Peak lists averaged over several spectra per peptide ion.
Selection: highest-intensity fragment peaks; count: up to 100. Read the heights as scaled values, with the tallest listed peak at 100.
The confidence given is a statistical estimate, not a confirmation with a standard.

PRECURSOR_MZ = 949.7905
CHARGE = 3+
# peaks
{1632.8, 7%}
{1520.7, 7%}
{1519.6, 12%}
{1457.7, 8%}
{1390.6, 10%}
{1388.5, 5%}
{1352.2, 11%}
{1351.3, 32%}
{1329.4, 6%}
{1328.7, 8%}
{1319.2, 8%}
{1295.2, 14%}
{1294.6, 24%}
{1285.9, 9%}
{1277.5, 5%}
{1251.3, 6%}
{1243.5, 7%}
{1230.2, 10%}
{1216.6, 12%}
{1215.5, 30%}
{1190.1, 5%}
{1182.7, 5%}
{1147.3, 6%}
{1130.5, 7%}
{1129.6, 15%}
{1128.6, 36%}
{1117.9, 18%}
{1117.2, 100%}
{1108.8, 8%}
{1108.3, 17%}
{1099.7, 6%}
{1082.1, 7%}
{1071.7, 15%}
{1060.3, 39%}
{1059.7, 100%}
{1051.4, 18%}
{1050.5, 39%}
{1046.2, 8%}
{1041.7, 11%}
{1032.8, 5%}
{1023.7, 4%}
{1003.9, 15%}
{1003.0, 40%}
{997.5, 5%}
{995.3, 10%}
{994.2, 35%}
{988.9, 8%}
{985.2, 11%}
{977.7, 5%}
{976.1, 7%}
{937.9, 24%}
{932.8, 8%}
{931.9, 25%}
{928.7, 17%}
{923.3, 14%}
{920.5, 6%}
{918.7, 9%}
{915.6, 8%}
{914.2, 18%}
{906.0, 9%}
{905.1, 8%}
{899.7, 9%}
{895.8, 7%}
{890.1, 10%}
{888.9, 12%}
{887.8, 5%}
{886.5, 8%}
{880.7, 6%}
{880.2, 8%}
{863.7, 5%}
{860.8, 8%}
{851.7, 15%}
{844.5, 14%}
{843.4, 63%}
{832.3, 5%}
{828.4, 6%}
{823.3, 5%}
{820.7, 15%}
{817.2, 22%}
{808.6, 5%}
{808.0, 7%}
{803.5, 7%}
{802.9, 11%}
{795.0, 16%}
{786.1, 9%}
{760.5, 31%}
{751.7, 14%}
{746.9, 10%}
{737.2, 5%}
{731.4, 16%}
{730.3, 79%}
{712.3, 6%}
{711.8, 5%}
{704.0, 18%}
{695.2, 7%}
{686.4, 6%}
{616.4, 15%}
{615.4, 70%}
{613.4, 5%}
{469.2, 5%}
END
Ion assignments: 1059.7: b19^2, 1117.2: b20^2, 730.3: y6, 615.4: y5, 843.4: y7, 1003.0: b18^2, 1050.5: b19-18^2, 1128.6: y10, 994.2: b18-18^2, 1351.3: b24^2, 760.5: b13^2, 1215.5: y11, 1294.6: b23^2, 817.2: b14^2 or y21^3, 1108.3: y19^2 or b20-18^2, 731.4: y6 M+1, 616.4: y5 M+1, 1129.6: y10 M+1, 1071.7: y9, 844.5: y7 M+1, 1216.6: y11 M+1, 888.9: b16^2, 1519.6: b13, 802.9: y14^2, 1390.6: b12, 1230.2: b22^2, 1328.7: y12, 1457.7: y13, 1319.2: y23^2, 1520.7: b13 M+1, 1243.5: b11, 1632.8: b14, 712.3: y6-18
Proposed sequence: IPSTSFEHENTFELSGDLLDPEELK - 0.99
Elemental formula: C126H191N29O46 | Theoretical neutral mass: 2846.3498 Da | Bonds covered: 13 of 24 | Species: Schizosaccharomyces pombe

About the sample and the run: The sample comes from Schizosaccharomyces pombe. Dissociation method: CID. Fragment m/z values are accurate only to about 0.5.